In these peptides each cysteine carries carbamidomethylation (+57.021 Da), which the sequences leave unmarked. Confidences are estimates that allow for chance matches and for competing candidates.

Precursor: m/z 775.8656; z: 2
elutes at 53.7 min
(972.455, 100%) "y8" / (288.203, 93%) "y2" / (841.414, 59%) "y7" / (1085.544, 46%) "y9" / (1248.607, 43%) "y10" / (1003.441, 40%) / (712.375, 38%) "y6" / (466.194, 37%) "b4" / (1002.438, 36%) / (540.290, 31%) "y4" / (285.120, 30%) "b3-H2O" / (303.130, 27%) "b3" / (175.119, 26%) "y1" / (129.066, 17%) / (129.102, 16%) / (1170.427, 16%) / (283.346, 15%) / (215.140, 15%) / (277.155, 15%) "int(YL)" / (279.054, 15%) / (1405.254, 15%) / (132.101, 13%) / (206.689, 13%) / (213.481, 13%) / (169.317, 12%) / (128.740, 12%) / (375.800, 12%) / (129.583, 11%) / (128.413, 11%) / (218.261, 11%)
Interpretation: SSQYLMETAHDLR
Estimated confidence: very high, 99%
Modifications: none; Molecular formula: C65H103N19O23S; Explained intensity: 65%; Bond coverage: 8 of 12; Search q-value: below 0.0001; Taxon: Dicentrarchus labrax; Observed mass: 1549.717 Da; Order not shown by the fragments: S1-Q3, T8-A9, H10-D11

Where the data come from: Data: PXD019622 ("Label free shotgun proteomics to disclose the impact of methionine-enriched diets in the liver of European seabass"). Biological source: Dicentrarchus labrax. Sample details: material: liver; time: 85 days of feeding. Protease for the digest: trypsin. Data were collected on Q Exactive.